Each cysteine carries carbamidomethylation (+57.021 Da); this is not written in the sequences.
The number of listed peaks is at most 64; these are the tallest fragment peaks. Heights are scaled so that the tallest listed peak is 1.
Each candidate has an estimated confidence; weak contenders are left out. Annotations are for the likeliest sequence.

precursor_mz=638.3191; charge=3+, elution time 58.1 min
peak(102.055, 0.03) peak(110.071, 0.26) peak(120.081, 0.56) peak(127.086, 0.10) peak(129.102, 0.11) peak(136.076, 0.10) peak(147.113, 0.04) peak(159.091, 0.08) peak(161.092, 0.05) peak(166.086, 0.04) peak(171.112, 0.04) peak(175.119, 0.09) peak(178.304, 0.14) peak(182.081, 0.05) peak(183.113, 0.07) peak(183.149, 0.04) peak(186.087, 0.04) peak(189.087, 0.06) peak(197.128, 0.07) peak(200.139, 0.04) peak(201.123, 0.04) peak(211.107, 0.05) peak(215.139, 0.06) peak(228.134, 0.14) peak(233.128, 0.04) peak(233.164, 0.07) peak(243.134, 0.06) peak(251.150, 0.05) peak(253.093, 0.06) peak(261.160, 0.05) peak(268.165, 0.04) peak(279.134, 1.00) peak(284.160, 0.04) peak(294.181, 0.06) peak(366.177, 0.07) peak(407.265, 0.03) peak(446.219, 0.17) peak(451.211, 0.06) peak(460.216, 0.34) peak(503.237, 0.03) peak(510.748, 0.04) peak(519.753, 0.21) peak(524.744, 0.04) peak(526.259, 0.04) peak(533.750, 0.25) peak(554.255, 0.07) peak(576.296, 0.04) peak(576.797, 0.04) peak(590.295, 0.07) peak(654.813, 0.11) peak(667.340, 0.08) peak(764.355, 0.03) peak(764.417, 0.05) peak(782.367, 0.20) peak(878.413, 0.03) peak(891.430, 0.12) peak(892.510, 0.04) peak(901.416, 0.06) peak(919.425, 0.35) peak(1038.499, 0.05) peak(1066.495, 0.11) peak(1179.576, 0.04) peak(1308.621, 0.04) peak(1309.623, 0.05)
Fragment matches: y1 +Y 182.081 | y2 +P 279.134 | b2 +TS 189.087 | b5 +LDH 554.255 | b6 +L 667.340 | b7 +D 782.367 | b8 +H 919.425 | b8²⁺ 460.216 | b9 +F 1066.495 | b9²⁺ 533.750 | b10 +L 1179.576 | b10²⁺ 590.295 | b11 +E 1308.621 | b11²⁺ 654.813 | b3-H2O 284.160 | b7-H2O 764.355 | b8-H2O 901.416 | b8-H2O²⁺ 451.211 | b9-H2O²⁺ 524.744 | a2 161.092 | a5 526.259 | a8 891.430 | a9 1038.499 | internal IG 171.112 | internal SL-H2O 183.113 | internal VP 197.128 | internal SL 201.123 | internal LE-CO 215.139 | internal IGG 228.134 | internal FL-CO 233.164 | internal LE 243.134 | internal HL 251.150 | internal DH 253.093 | internal FL 261.160 | internal LDH 366.177 | internal HLDH 503.237 | immonium E 102.055 | immonium H 110.071 | immonium F 120.081 | immonium Y 136.076 | b11 isotope 1309.623
Peptide call: TSLDHLDHFLEIGGVPY
Assignment confidence: 0.99
Alternatives: -
PTMs: none
Monoisotopic mass: 1911.9367 Da
Precursor error: -0.6 ppm
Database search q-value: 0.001
Source protein: Uncharacterized protein (O3P69_005638, A0AAW0U8J3)
Residues: 122-138
Neutral mass: 1911.935 Da
Cleavage: one end was not made by the enzyme
Order not shown by the fragments: T1-S2, L3-H5, I12-V15

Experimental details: Organism of origin: Scylla paramamosain. Cleaved with trypsin. Setup: Orbitrap Fusion Lumos, HCD.